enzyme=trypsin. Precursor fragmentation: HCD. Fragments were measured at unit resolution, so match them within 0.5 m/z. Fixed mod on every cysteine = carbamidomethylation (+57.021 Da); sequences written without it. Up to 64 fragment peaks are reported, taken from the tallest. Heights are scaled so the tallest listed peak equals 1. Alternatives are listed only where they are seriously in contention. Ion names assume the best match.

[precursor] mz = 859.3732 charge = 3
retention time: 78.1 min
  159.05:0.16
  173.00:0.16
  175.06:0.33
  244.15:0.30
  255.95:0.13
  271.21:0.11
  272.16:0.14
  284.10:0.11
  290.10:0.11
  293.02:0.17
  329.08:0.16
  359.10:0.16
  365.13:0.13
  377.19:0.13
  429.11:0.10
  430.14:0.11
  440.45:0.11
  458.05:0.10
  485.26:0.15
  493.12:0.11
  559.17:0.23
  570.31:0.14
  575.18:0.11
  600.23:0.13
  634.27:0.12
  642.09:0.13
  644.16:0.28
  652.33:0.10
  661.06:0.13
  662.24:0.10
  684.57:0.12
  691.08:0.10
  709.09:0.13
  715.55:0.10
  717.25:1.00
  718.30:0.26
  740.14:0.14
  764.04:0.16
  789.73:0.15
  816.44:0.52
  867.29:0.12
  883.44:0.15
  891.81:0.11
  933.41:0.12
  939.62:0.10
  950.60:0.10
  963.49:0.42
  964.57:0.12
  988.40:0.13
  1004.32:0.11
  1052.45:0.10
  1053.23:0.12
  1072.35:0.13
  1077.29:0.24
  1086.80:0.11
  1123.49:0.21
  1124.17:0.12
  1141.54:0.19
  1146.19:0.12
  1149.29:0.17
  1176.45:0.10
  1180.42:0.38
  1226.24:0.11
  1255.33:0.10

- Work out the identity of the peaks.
    175.06 y1 +R
  359.10 y3 +AL
  559.17 y5 +AE
  717.25 y7 +GT
  816.44 y8 +V
  963.49 y9 +F
  1123.49 y10 +C
  1180.42 y11 +G
  365.13 b3 +CFG
  290.10 b2-H2O
  644.16 b6-H2O
  718.30 y7 13C
  964.57 y9 13C

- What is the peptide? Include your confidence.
  CFGPSICCGDELGCFVGTAEALR (confident, 99%)

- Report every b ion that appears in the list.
  b3.

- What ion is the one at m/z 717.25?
  The signal at m/z 717.25 is annotated y7: the last 7 residues (GTAEALR), charge 1+.